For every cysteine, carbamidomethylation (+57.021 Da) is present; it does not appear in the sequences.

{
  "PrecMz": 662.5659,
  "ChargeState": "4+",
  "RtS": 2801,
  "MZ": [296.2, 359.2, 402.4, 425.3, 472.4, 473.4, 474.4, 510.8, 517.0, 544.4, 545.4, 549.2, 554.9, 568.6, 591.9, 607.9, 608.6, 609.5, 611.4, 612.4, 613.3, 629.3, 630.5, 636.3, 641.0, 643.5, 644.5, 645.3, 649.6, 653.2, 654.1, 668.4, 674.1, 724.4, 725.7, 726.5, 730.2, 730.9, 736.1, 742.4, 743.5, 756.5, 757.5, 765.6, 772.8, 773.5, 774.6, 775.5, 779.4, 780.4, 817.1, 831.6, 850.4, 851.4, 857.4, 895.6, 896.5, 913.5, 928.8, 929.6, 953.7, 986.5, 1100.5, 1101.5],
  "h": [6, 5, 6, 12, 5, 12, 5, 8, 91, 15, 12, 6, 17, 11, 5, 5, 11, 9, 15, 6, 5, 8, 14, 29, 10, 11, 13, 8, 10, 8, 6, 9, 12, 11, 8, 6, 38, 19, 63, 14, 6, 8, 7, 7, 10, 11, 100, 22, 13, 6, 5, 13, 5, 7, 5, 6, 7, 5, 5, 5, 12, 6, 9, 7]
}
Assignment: EALEWLDENPDAEPDEYKDKLK
Match probability: 90%
PTMs: none
Monoisotopic mass: 2646.2337 Da
Precursor error: +0.3 ppm
Intensity explained: 53%
Bonds covered: 8 of 21
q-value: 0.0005
Organism: Chlamydomonas reinhardtii
Neutral mass: 2646.234 Da
Residues whose order the peaks leave open: E1-E4, P10-D11, A12-E13, P14-K22
Peak annotations: {"y13++": 774.6, "y13+++": 517.0, "y18+++": 736.1, "y16+++": 636.3, "y14+++": 554.9, "b5-H2O": 611.4, "b6": 742.4, "y14++": 831.6, "y16++": 953.7, "b4-H2O": 425.3, "y9++": 568.6, "b6-H2O": 724.4, "y11++": 668.4, "b9": 1100.5, "b5": 629.3, "b9 13C": 1101.5, "b6 13C": 743.5, "b5-H2O 13C": 612.4, "b3-H2O": 296.2, "b8": 986.5, "b7": 857.4}

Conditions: The sample was taken from Chlamydomonas reinhardtii. The sample: run type: fraction series; material: whole cells; fraction: 50. The peptides come from proteins digested with trypsin. Dissociation method: CID. The fragment scans are low resolution (about ±0.5 m/z).